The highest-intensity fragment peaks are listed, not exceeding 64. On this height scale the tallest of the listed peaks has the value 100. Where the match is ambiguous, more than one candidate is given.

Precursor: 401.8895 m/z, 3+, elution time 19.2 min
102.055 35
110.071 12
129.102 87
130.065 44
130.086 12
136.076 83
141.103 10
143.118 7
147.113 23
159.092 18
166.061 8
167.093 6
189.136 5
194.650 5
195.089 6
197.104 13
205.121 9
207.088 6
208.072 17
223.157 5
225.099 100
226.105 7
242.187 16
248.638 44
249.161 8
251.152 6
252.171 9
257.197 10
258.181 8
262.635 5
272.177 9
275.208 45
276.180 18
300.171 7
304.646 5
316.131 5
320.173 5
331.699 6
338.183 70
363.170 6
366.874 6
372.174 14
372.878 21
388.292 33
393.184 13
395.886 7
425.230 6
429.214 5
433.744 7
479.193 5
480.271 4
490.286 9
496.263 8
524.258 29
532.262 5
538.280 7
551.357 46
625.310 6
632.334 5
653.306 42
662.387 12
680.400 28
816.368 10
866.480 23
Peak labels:
147.113  y1 +K
275.208  y2 +K
388.292  y3 +I
194.650  y3^2
551.357  y4 +Y
276.180  y4^2
680.400  y5 +E
866.480  y6 +W
433.744  y6^2
490.286  y7^2 +I
372.878  y8^3 +H
225.099  b2 +SH
338.183  b3 +I
524.258  b4 +W
262.635  b4^2
653.306  b5 +E
816.368  b6 +Y
129.102  y1-18
130.086  y1-17
257.197  y2-18
258.181  y2-17
662.387  y5-18
331.699  y5-18^2
425.230  y6-17^2
207.088  b2-18
320.173  b3-18
197.104  a2
625.310  a5
395.886  precursor-18^3
223.157  internal HI-28
242.187  internal IK
251.152  internal HI
272.177  internal IW-28
300.171  internal IW
316.131  internal WE
429.214  internal IWE
479.193  internal WEY
102.055  E immonium
110.071  H immonium
136.076  Y immonium
159.092  W immonium
Call: SHIWEYIKK - 0.99
Mods: none | Formula: C58H86N14O14 | Calculated mass: 1202.6448 Da | Share of listed intensity explained: 78% | Cleavages seen: 8 of 8 | From protein: ABC transporter ATP binding protein family member (MMP0167, Q6M0V1) | Residues: 171-179 | Species: Methanococcus maripaludis | Stretches of unproven order: none

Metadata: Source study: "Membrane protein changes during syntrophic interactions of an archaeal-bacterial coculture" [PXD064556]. Species in the dataset: Nitratidesulfovibrio vulgaris str. Hildenborough and Methanococcus maripaludis S2. The sample: treatment: monoculture; material: whole cells; medium: CCMA medium, anaerobic, 37 °C; time: stationary phase. Protein digestion was performed with trypsin. Fragmentation: HCD; instrument: Orbitrap Exploris 480.